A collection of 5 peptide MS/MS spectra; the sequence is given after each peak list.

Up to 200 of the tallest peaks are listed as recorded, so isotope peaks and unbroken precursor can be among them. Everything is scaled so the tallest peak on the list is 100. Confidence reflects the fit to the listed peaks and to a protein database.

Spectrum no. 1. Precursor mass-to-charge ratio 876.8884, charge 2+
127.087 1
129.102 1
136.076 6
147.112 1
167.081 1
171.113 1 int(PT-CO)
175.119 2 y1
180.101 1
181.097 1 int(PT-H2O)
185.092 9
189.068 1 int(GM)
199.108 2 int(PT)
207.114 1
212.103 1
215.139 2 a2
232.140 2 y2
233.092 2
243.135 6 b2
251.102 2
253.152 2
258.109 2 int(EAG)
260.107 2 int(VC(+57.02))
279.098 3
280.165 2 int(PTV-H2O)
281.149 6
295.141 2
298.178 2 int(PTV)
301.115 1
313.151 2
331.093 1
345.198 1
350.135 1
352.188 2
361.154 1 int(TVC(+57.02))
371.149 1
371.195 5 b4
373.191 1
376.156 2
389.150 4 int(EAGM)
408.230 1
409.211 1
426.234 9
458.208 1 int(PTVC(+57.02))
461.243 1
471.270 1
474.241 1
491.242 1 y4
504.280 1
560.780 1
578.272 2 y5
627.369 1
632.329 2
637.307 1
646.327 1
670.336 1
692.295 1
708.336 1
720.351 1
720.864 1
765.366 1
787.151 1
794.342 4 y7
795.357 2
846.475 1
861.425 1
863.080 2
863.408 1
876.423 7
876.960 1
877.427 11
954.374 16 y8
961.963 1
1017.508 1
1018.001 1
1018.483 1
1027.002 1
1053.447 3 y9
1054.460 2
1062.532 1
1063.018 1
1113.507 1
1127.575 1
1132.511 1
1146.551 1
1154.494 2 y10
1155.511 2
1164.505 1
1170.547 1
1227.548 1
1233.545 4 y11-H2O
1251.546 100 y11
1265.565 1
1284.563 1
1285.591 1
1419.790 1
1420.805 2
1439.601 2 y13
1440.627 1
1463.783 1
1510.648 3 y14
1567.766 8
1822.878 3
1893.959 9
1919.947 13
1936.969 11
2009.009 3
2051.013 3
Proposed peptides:
1) IEAGMPTVC(+57.02)SESC(+57.02)VGR (prob. 99%)
Calculated monoisotopic mass: 1751.7641 Da; Cleavages seen: 12 of 15; From protein: nitrate reductase (quinone) (narH, A0A144I235); Species: Enterobacter cloacae; Observed mass: 1751.762 Da

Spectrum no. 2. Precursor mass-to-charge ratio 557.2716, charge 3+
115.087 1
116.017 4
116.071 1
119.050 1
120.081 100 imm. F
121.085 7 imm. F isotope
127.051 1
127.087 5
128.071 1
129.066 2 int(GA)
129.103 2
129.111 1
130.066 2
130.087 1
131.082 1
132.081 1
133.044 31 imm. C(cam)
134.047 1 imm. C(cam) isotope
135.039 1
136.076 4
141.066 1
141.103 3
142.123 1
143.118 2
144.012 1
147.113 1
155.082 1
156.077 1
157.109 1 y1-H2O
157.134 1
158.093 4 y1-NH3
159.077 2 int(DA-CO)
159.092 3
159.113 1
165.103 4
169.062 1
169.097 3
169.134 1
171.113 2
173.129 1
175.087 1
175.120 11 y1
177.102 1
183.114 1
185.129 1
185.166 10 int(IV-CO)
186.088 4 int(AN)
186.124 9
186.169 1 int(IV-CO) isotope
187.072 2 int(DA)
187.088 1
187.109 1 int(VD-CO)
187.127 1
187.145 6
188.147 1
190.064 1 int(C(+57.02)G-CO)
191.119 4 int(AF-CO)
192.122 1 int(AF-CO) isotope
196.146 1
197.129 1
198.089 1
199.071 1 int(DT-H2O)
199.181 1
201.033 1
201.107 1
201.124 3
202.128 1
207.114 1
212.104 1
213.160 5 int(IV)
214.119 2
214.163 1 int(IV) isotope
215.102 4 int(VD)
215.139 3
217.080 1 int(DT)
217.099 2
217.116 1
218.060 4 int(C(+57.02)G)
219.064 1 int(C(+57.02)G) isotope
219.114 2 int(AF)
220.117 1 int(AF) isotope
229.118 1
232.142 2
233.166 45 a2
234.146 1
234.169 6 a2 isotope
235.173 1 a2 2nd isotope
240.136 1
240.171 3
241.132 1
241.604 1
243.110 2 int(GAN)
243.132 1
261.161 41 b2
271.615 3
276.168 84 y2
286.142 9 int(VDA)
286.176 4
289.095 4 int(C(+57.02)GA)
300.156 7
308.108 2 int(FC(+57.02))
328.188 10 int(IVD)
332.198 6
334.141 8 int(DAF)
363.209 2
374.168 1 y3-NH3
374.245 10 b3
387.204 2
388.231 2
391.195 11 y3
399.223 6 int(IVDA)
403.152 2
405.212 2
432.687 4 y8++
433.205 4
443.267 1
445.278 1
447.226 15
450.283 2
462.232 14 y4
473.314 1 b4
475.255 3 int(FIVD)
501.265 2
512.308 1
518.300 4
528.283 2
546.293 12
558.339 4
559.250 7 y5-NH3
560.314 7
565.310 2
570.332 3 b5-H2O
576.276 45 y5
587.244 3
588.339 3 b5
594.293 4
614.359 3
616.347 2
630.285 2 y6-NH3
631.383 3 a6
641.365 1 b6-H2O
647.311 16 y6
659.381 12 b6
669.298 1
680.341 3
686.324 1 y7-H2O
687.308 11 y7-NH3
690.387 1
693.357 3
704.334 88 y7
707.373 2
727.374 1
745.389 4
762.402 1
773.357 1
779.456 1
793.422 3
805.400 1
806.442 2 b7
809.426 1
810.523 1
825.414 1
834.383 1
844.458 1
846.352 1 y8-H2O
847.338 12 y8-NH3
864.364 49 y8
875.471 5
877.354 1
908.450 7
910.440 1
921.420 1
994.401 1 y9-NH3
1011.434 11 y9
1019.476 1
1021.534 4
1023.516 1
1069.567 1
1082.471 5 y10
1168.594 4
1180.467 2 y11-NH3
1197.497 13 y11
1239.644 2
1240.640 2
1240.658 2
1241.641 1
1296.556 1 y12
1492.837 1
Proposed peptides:
1) LFIVDAFC(+57.02)GANADTR (prob. 99%)
Calculated monoisotopic mass: 1668.7930 Da; Cleavages seen: 13 of 14; Observed mass: 1668.793 Da

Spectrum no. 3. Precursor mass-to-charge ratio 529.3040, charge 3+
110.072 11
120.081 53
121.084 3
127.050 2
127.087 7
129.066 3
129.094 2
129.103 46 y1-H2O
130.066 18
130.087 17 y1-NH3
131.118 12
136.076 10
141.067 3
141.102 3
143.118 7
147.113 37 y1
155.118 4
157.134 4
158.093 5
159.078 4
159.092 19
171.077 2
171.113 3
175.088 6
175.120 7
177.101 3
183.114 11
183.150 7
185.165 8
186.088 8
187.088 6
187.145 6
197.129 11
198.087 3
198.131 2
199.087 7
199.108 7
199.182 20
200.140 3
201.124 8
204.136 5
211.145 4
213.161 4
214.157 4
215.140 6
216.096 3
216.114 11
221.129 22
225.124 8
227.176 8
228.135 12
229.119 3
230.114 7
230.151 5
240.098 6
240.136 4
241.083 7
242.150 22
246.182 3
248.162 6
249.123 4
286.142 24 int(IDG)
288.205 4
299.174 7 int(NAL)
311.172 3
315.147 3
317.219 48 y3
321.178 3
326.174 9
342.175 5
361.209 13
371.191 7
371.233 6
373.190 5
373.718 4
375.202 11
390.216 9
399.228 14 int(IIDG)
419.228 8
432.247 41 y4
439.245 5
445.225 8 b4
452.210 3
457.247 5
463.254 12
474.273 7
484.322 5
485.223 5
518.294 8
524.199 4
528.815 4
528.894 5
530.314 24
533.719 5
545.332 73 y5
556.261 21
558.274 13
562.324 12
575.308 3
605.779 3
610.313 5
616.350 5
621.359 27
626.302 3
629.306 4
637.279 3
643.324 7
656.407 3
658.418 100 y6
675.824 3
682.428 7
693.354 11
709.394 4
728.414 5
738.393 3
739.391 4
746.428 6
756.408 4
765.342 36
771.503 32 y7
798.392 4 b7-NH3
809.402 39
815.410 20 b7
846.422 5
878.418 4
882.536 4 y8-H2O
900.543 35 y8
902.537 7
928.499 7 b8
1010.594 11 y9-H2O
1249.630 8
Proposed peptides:
1) MKNALQELIIDGIK (prob. 99%)
Calculated monoisotopic mass: 1584.8909 Da; Cleavages seen: 8 of 13; Observed mass: 1584.890 Da

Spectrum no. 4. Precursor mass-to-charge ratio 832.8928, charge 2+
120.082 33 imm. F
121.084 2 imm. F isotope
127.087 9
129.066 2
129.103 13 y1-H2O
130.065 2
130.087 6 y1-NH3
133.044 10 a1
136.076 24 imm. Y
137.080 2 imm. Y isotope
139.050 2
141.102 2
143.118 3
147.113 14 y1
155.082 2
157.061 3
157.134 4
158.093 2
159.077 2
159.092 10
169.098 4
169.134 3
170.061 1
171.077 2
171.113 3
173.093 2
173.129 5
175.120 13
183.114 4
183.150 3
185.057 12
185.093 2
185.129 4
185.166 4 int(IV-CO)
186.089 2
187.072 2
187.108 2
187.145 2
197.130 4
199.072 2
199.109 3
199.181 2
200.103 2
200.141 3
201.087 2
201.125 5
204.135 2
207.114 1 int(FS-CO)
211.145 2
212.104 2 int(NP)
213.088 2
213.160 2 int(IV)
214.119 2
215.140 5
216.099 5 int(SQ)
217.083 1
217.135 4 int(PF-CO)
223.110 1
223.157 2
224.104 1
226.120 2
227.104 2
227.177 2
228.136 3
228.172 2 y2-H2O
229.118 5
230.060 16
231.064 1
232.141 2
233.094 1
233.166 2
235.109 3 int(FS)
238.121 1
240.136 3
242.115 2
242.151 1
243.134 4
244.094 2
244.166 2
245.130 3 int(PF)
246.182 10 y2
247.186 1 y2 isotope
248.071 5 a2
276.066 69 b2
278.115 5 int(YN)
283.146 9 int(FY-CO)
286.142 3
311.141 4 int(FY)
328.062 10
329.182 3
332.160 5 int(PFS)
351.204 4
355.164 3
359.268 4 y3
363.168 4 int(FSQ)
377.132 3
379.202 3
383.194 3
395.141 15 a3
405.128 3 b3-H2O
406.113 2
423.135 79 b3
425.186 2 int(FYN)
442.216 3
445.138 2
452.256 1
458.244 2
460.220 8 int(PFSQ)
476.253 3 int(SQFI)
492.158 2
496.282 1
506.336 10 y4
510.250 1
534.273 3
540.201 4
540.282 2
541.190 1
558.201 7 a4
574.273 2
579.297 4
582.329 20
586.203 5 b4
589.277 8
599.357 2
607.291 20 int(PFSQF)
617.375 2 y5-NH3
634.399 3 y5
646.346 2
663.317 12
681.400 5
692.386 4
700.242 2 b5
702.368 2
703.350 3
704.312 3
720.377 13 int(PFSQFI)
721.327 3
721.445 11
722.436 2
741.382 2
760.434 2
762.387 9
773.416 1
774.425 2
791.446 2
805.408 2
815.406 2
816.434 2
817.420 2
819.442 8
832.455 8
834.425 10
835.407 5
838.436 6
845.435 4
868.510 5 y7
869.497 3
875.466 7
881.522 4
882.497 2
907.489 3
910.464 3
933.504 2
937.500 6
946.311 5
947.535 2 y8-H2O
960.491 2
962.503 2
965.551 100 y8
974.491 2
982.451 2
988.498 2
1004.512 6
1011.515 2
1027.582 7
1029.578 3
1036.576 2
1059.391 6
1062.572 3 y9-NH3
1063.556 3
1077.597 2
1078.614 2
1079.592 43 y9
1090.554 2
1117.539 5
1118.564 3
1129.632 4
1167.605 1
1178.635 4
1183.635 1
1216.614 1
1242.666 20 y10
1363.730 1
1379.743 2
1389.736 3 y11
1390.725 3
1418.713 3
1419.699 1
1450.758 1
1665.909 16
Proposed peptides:
1) C(+57.02)DFYNPFSQFIVK (prob. 99%)
Calculated monoisotopic mass: 1663.7705 Da; Cleavages seen: 10 of 12; Observed mass: 1663.771 Da

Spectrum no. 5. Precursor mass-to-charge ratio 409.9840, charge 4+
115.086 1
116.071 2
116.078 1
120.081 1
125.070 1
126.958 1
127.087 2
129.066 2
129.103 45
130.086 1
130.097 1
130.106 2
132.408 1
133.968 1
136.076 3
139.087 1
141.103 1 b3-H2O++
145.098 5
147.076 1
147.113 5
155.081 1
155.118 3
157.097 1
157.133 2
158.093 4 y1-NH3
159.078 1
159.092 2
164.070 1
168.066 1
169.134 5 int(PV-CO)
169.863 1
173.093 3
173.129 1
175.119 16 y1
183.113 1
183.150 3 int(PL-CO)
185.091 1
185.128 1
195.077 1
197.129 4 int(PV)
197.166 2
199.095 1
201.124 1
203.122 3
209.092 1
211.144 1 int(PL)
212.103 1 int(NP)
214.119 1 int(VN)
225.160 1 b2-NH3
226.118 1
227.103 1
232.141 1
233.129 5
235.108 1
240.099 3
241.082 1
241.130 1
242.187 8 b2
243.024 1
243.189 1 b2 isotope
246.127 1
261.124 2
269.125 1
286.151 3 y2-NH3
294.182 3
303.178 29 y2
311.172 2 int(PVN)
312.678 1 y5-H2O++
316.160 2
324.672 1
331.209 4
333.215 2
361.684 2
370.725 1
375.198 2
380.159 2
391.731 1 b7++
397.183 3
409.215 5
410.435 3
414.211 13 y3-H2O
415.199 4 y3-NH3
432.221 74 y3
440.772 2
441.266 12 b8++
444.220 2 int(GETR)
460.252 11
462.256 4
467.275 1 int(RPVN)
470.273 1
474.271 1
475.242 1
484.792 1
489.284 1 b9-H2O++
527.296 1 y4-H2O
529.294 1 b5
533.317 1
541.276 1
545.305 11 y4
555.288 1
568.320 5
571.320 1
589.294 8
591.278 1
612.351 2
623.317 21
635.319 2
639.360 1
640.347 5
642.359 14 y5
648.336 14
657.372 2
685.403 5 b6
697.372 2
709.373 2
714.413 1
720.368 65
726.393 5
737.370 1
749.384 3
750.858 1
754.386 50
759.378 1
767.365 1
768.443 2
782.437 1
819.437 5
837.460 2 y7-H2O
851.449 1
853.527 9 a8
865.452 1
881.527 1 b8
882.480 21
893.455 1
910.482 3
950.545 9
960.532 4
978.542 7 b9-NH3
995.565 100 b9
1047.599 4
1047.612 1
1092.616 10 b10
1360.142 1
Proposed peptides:
1) LKGETRPVNPLEQR (prob. 98%)
Calculated monoisotopic mass: 1635.9057 Da; Cleavages seen: 10 of 13; Observed mass: 1635.907 Da

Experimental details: Sample species: Enterobacter cloacae. The study tests whether the membrane-permeabilizing enhancer NV716 lets oxadiazolone (OX) and cyclipostin/cyclophostin (CyC) inhibitors act on Enterobacter cloacae. It identifies their protein targets by click-chemistry activity-based protein profiling. Cultures were treated with alkyne probes iBPyneOX or CyC32yne plus NV716, or DMSO plus NV716 as the control. Biotin-clicked proteins were enriched on streptavidin and compared by label-free quantification. Proteolysis was carried out with trypsin. The mass spectrometer was Q Exactive Plus. Fragment peaks have been charge-reduced to 1+ wherever their charge could be determined.